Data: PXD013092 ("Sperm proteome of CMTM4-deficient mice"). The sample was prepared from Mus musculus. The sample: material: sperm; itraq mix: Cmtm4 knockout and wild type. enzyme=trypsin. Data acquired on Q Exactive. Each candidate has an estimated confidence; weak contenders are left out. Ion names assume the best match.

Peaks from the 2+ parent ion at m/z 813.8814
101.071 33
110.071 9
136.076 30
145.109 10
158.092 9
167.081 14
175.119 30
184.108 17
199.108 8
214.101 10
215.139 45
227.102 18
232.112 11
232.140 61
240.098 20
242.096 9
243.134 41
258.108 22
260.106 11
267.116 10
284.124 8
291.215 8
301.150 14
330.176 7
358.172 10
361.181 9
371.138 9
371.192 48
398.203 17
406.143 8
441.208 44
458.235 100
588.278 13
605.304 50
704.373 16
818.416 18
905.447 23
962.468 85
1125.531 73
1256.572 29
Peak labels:
ion	m/z
y4	458.235
y9	962.468
y10	1125.531
y2	232.140
y5	605.304
b3	371.192
a2	215.139
y4-NH3	441.208
b2	243.134
immonium Q	101.071
y1	175.119
immonium Y	136.076
y11	1256.572
y8	905.447
int EQ	258.108
int EQ-H2O	240.098
int PE	227.102
y7	818.416
y6	704.373
int SNV	301.150
y5-NH3	588.278
int QM-CO	232.112
int QM	260.106
int GSNV	358.172
y1-NH3	158.092
y3	361.181
int PEG	284.124
int PE-CO	199.108
Matches:
#1 LEQMYGSNVFPEGR - confident, 99%
Elemental formula: C71H107N19O23S | Calculated mass: 1625.7508 Da | Bond coverage: 12 of 13 | Protein: Sperm equatorial segment protein 1 (Spesp1, Q9D5A0) | Location: 308-321 | Species: Mus musculus | Residues whose order the peaks leave open: L1-E2